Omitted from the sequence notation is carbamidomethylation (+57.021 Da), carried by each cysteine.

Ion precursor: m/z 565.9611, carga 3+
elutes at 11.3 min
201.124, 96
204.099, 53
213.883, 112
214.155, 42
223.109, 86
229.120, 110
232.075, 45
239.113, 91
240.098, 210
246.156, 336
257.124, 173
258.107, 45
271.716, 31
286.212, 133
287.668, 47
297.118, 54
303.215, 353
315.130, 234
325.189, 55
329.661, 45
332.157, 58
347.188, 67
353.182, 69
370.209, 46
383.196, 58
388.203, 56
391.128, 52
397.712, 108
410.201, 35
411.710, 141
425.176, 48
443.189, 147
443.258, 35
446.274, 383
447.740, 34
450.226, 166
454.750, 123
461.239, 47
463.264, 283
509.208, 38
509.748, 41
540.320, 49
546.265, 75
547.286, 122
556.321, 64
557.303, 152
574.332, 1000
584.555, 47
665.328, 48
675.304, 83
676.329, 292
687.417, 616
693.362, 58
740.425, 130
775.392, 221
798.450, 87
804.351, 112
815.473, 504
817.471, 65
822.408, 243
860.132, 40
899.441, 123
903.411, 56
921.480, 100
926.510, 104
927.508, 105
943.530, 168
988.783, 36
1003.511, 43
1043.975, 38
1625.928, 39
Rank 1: K[Lactyl]LNHQEVVEEDKR
How sure: 0.90
Competing matches: none found
PTMs: lactylation on K1
Molecular formula: C71H118N22O26
Share of listed intensity explained: 21%
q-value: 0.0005
Protein's organism: Homo sapiens
Neutral mass: 1694.861 Da
Residues whose order the peaks leave open: K1-Q5, E10-D11, K12-R13
Ions assigned:
- 286.212: a2
- 303.215: y2
- 329.661: y5-H2O^2+
- 347.188: b5^2+
- 388.203: y6^2+
- 411.710: b6^2+
- 461.239: b7^2+
- 509.208: int. NHQE
- 547.286: y4
- 676.329: y5
- 693.362: b5
- 775.392: y6
- 822.408: b6
- 921.480: b7
- 1003.511: y8

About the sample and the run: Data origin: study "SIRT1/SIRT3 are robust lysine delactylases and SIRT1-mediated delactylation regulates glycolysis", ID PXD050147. Sampled organism(s): Homo sapiens. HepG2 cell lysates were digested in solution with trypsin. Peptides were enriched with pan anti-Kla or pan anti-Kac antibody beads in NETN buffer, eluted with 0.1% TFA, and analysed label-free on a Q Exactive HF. The sample: strain: HepG2; material: cells; health: hepatoblastoma; genotype: SIRT1 knockout; extract: lysine lactylation peptide enrichment (pan anti-Kla). Digestion was done with trypsin. The instrument was Q Exactive HF, and the fragmentation method was HCD.